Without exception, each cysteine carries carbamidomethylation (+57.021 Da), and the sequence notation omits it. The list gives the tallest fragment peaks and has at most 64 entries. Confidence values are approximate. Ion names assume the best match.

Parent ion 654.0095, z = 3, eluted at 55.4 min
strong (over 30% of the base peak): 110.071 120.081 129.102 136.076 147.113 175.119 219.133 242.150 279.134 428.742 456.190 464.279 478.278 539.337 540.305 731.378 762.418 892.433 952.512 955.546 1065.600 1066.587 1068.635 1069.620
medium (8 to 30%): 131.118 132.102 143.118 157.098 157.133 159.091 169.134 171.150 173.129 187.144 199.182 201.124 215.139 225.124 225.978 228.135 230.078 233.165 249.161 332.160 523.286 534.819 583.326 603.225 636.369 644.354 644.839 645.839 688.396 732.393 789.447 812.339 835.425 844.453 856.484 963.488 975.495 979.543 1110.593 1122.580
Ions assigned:
y1+: 132.102
y2+: 219.133
b8+: 856.484
b8++: 428.742
b9+: 955.546
b9++: 478.278
b10+: 1068.635
b10++: 534.819
b14++: 762.418
y2-H2O+: 201.124
a2+: 143.118
PWGD internal: 456.190
PWGDM(ox) internal: 603.225
immonium H: 110.071
immonium W: 159.091
Rank 1: IGLIHGHQVIPWGDM(ox)ASL
P(correct): 0.85
Elemental formula: C89H138N24O24S
Precursor mass error: +1.5 ppm
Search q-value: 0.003
Neutral mass: 1959.007 Da
Peptide ends: one end was not made by the enzyme

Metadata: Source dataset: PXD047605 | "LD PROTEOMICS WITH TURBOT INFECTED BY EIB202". Derived from Scophthalmus maximus. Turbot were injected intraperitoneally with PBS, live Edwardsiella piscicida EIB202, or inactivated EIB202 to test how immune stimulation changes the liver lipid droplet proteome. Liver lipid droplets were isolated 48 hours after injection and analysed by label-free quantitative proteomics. The sample: material: liver lipid droplets; time: 48 hours post-injection; treatment: PBS injection (control). For digestion, trypsin was used. The instrument was Q Exactive HF, and the fragmentation method was HCD.